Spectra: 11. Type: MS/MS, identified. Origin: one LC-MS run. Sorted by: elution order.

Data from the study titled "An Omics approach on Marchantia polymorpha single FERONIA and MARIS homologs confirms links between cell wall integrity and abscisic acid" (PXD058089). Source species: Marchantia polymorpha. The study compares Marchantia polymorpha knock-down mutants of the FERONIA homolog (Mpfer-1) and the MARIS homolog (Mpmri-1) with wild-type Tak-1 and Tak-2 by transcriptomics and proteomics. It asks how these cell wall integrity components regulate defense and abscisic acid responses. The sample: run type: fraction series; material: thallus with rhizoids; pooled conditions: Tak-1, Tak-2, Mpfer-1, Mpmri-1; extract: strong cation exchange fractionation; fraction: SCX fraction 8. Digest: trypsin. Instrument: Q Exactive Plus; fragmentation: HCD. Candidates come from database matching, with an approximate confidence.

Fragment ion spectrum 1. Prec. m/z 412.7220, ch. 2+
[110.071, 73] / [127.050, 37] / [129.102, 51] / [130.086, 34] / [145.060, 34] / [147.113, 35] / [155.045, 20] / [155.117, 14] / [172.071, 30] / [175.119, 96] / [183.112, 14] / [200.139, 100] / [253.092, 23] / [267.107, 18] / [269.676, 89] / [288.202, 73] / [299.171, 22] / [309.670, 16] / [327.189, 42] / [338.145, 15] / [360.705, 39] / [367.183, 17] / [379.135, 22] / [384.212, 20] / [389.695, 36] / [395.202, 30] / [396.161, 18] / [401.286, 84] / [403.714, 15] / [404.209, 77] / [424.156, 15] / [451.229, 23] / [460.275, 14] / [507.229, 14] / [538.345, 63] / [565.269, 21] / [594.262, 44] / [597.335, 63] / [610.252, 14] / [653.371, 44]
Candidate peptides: {"GNDHILR": 0.99}
PTMs: none; Share of listed intensity explained: 52%; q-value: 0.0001; Residues whose order the peaks leave open: none
Ion assignments:
175.119: y1
288.202: y2
401.286: y3
538.345: y4
269.676: y4^2
653.371: y5
327.189: y5^2
384.212: y6^2
172.071: b2
424.156: b4
155.045: b2-17
396.161: a4
403.714: precursor-18^2
404.209: precursor-17^2
253.092: internal-DH
110.071: imm. H

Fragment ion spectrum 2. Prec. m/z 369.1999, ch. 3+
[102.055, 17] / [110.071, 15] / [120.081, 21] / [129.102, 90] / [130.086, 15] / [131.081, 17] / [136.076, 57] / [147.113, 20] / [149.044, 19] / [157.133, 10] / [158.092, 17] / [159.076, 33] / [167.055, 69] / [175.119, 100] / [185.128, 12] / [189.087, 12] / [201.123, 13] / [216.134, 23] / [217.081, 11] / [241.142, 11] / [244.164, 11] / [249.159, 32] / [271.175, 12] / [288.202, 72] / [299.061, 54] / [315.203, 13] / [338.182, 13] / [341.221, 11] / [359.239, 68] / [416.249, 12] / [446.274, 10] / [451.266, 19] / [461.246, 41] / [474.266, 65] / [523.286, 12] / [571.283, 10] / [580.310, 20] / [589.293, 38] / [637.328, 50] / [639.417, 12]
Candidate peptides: {"SKVTTDDALR": 0.99}
PTMs: none; Share of listed intensity explained: 37%; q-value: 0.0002; Residues whose order the peaks leave open: S1-K2
Ion assignments:
175.119: y1
288.202: y2
359.239: y3
474.266: y4
589.293: y5
216.134: b2
315.203: b3
416.249: b4
158.092: y1-17
271.175: y2-17
571.283: y5-18

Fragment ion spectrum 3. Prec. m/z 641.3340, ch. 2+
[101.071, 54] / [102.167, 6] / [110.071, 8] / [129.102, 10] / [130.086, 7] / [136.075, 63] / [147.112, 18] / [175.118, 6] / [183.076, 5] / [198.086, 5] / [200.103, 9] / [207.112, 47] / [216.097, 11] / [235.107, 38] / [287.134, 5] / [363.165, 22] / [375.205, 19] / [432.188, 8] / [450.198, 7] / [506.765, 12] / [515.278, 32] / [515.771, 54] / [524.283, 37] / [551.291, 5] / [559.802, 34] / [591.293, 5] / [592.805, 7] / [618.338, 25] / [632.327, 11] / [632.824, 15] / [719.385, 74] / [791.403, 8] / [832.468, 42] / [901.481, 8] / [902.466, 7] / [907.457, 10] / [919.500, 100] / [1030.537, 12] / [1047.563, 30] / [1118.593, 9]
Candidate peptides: {"YAQSLTSRPMK": 0.99}
PTMs: none; Share of listed intensity explained: 93%; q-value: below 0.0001; Residues whose order the peaks leave open: S7-R8, P9-M10
Ion assignments:
147.112: y1
375.205: y3
618.338: y5
719.385: y6
832.468: y7
919.500: y8
1047.563: y9
524.283: y9^2
1118.593: y10
559.802: y10^2
235.107: b2
363.165: b3
450.198: b4
907.457: b8
129.102: y1-18
130.086: y1-17
902.466: y8-17
1030.537: y9-17
515.278: y9-18^2
515.771: y9-17^2
551.291: y10-17^2
432.188: b4-18
207.112: a2
632.327: precursor-18^2
632.824: precursor-17^2
198.086: internal-QS-18
200.103: internal-AQ
216.097: internal-QS
287.134: internal-AQS
101.071: imm. Q
136.075: imm. Y

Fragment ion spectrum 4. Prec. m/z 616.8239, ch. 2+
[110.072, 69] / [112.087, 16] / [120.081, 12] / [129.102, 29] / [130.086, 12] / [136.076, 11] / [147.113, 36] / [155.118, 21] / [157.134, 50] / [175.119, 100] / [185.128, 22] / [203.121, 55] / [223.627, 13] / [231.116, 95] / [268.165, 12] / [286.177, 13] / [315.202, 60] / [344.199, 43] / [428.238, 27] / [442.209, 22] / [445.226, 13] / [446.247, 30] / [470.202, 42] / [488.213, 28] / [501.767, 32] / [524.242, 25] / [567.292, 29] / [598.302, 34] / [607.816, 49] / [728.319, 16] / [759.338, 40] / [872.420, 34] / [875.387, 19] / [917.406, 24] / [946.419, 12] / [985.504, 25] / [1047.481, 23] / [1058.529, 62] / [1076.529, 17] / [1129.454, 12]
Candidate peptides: {"VMILSQDRDR": 0.99}
PTMs: none; Share of listed intensity explained: 51%; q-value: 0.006; Residues whose order the peaks leave open: L4-D7, R8-D9
Ion assignments:
175.119: y1
446.247: y3
445.226: y7^2
501.767: y8^2
567.292: y9^2
231.116: b2
344.199: b3
1058.529: b9
428.238: y3-18
759.338: y6-17
872.420: y7-17
985.504: y8-17
203.121: a2
607.816: precursor-18^2
112.087: imm. R-17

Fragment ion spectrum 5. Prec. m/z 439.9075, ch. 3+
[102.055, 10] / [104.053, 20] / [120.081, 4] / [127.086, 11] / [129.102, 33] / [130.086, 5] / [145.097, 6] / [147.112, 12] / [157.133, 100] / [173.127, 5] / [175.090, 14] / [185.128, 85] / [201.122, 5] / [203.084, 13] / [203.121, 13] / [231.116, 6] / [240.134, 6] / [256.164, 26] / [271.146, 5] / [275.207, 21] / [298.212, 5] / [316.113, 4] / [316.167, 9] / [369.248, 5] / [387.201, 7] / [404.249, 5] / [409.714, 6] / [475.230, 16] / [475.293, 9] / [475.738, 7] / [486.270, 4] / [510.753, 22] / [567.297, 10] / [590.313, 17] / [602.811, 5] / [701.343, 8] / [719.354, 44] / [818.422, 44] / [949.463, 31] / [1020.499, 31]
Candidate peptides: {"IALAMVEDAEKK": 0.99}
PTMs: none; Share of listed intensity explained: 90%; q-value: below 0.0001; Residues whose order the peaks leave open: D8-A9
Ion assignments:
147.112: y1
275.207: y2
404.249: y3
590.313: y5
719.354: y6
818.422: y7
409.714: y7^2
949.463: y8
475.230: y8^2
1020.499: y9
510.753: y9^2
567.297: y10^2
602.811: y11^2
185.128: b2
298.212: b3
369.248: b4
129.102: y1-18
130.086: y1-17
701.343: y6-18
157.133: a2
175.090: internal-AM-28
203.084: internal-AM
203.121: internal-MV-28
231.116: internal-MV
256.164: internal-ALA
316.113: internal-EDA
316.167: internal-LAM
102.055: imm. E
104.053: imm. M

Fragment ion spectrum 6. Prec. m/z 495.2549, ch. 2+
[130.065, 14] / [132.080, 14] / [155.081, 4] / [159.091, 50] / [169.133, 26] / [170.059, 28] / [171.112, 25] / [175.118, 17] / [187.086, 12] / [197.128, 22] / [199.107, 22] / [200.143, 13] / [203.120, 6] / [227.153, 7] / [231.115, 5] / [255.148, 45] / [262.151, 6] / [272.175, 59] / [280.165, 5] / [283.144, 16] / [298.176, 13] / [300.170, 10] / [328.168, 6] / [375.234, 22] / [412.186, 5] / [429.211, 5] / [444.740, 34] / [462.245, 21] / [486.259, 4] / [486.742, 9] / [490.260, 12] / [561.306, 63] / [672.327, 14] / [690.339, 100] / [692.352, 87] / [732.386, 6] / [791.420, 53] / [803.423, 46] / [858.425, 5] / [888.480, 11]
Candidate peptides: {"WLEADLSR": 0.99}
PTMs: none; Share of listed intensity explained: 38%; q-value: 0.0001; Residues whose order the peaks leave open: none
Ion assignments:
175.118: y1
262.151: y2
375.234: y3
490.260: y4
690.339: y6
803.423: y7
300.170: b2
429.211: b3
672.327: y6-18
272.175: a2
486.742: precursor-17^2
159.091: imm. W
Probable second peptide in the scan: TPVMVWTR (2+, m/z 495.27): b2 199.107, b3 298.176, y3 462.245, y5 692.352, y6 791.420

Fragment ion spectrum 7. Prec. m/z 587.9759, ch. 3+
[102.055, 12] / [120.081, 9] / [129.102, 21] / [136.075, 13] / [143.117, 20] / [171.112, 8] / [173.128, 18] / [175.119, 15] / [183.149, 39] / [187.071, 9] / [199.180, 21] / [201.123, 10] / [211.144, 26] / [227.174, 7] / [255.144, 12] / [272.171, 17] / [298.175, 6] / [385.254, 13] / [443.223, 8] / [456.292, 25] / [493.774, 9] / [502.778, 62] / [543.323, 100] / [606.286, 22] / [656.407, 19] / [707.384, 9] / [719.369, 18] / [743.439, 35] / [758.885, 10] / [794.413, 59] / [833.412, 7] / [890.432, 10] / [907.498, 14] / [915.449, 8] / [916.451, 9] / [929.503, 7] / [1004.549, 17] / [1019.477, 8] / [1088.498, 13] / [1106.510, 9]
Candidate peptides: {"KGEGAYLNGESISALPR": 0.99}
PTMs: none; Share of listed intensity explained: 62%; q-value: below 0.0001; Residues whose order the peaks leave open: K1-A5
Ion assignments:
175.119: y1
272.171: y2
385.254: y3
456.292: y4
543.323: y5
656.407: y6
743.439: y7
929.503: y9
443.223: b5
606.286: b6
719.369: b7
833.412: b8
890.432: b9
1019.477: b10
1106.510: b11
255.144: y2-17
1088.498: b11-18
173.128: internal-SI-28
183.149: internal-LP-28
187.071: internal-GE
201.123: internal-SI
211.144: internal-LP
102.055: imm. E
136.075: imm. Y
Probable second peptide in the scan: AVPLSSGQFIR (2+, m/z 587.83): b2 171.112, y6 707.384, y7 794.413, y8 907.498, y9 1004.549

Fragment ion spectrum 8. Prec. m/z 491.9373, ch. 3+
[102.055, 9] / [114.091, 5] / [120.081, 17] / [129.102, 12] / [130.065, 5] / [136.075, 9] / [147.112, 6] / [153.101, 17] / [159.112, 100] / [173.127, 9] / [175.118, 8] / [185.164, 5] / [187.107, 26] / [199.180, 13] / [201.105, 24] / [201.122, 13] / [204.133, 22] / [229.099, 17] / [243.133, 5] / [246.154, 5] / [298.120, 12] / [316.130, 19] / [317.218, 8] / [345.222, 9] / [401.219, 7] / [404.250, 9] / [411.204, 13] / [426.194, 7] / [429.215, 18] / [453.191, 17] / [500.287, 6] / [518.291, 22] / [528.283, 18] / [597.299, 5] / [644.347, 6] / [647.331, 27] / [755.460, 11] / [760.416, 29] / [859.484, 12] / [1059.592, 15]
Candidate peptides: {"SVPMSLVLENSIGK": 0.99}
PTMs: none; Share of listed intensity explained: 74%; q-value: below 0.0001; Residues whose order the peaks leave open: S1-V2, P3-M4, S5-L6
Ion assignments:
147.112: y1
204.133: y2
317.218: y3
159.112: y3^2
404.250: y4
518.291: y5
647.331: y6
760.416: y7
859.484: y8
1059.592: y10
644.347: y12^2
187.107: b2
129.102: y1-18
597.299: b6-18
173.127: internal-SL-28
201.105: internal-PM-28
201.122: internal-SL
229.099: internal-PM
243.133: internal-LE
298.120: internal-PMS-18
316.130: internal-PMS
429.215: internal-PMSL
528.283: internal-PMSLV
102.055: imm. E

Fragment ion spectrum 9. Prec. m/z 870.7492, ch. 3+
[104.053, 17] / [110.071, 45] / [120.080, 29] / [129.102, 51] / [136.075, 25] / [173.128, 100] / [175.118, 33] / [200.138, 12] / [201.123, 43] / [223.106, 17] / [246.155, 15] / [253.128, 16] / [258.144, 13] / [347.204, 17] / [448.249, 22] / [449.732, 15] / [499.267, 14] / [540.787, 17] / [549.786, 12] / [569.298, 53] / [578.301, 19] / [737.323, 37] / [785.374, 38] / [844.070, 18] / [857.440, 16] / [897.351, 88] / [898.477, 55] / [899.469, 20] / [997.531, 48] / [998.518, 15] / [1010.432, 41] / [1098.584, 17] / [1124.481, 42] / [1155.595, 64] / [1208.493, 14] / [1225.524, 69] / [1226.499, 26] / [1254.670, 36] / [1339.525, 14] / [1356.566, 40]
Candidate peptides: {"DLGRDEVIVTGVMTNLC(+57.02)C(+57.02)ETTAR": 0.99}
PTMs: carbamidomethylation on C17 and carbamidomethylation on C18; Share of listed intensity explained: 66%; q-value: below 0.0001; Residues whose order the peaks leave open: D1-V7, C18-E19
Ion assignments:
175.118: y1
246.155: y2
347.204: y3
448.249: y4
737.323: y6
897.351: y7
1010.432: y8
1124.481: y9
1225.524: y10
1356.566: y11
785.374: b7
449.732: b8^2
997.531: b9
499.267: b9^2
1098.584: b10
549.786: b10^2
1155.595: b11
578.301: b11^2
1254.670: b12
857.440: b16^2
1208.493: y10-17
1339.525: y11-17
540.787: b10-18^2
569.298: b11-18^2
201.123: a2
258.144: a3
104.053: imm. M

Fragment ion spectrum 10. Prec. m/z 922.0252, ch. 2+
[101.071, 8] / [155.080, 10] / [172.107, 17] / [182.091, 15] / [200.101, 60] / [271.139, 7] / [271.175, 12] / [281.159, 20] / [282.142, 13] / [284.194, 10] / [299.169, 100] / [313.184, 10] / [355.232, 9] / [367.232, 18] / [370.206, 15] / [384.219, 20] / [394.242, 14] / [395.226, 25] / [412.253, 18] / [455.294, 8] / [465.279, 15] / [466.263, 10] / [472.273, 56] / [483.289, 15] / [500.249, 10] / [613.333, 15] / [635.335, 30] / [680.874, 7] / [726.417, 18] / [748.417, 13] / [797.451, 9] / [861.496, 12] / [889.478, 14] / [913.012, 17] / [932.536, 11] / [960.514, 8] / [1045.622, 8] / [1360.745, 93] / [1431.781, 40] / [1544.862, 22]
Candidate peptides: {"QAVIAPSMLALLYPLDK": 0.99}
PTMs: none; Share of listed intensity explained: 85%; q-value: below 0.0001; Residues whose order the peaks leave open: Q1-A2, P6-M8, P14-K17
Ion assignments:
472.273: y4
635.335: y5
748.417: y6
861.496: y7
932.536: y8
1045.622: y9
1360.745: y12
680.874: y12^2
1431.781: y13
1544.862: y14
200.101: b2
299.169: b3
412.253: b4
483.289: b5
182.091: b2-18
281.159: b3-18
282.142: b3-17
394.242: b4-18
395.226: b4-17
465.279: b5-18
466.263: b5-17
101.071: a1
172.107: a2
271.175: a3
455.294: a5
913.012: precursor-18^2
284.194: internal-AVI
355.232: internal-AVIA
500.249: internal-PSMLA
613.333: internal-PSMLAL

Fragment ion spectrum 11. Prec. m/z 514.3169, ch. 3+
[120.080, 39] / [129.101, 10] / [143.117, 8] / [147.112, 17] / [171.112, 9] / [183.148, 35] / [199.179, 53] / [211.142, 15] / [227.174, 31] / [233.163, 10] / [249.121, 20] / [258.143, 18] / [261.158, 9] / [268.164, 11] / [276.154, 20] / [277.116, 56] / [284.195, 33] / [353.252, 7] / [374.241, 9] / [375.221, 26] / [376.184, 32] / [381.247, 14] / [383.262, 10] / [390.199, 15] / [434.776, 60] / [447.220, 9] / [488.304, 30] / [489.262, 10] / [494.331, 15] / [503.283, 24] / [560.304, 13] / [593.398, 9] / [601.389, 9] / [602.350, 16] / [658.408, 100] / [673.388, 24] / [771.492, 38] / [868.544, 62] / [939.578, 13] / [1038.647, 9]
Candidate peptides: {"LLFEVAPLGLLVEK": 0.99}
PTMs: none; Share of listed intensity explained: 97%; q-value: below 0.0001; Residues whose order the peaks leave open: none
Ion assignments:
147.112: y1
276.154: y2
375.221: y3
488.304: y4
601.389: y5
658.408: y6
771.492: y7
868.544: y8
434.776: y8^2
939.578: y9
1038.647: y10
227.174: b2
374.241: b3
503.283: b4
602.350: b5
673.388: b6
129.101: y1-18
258.143: y2-18
199.179: a2
143.117: internal-VA-28
171.112: internal-VA
183.148: internal-PL-28
211.142: internal-PL
233.163: internal-LF-28
249.121: internal-FE-28
261.158: internal-LF
268.164: internal-VAP
277.116: internal-FE
284.195: internal-LGL
376.184: internal-FEV
381.247: internal-VAPL
383.262: internal-GLLV
390.199: internal-LFE
447.220: internal-FEVA
494.331: internal-PLGLL
593.398: internal-PLGLLV
120.080: imm. F